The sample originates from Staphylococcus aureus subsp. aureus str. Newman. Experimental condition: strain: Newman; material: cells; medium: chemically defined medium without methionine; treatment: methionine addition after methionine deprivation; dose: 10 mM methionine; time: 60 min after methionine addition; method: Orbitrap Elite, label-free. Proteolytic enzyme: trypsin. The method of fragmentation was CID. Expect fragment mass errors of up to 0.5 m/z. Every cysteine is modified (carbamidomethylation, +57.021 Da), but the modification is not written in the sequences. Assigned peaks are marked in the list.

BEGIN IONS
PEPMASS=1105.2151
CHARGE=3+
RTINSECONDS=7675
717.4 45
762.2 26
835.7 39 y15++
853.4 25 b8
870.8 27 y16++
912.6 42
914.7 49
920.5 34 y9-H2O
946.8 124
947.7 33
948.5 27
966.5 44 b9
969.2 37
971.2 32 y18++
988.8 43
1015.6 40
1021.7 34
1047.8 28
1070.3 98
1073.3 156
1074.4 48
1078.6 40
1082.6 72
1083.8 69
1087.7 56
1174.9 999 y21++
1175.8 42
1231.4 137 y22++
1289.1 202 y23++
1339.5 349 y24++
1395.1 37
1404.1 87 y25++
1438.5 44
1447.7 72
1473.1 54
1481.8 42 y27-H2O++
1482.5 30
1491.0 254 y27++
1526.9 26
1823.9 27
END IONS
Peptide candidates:
1. AYVSSETDIPFYAEAFGIREENVVPTGVPR (good, 90%)
Modified residues: none | Calculated monoisotopic mass: 3312.6303 Da | Precursor error: -2.1 ppm | Backbone bonds with an ion: 9 of 29 | Species: Staphylococcus aureus | Neutral mass: 3312.623 Da | Order not shown by the fragments: A1-V3, P10-Y12, A13-E14, F16-R30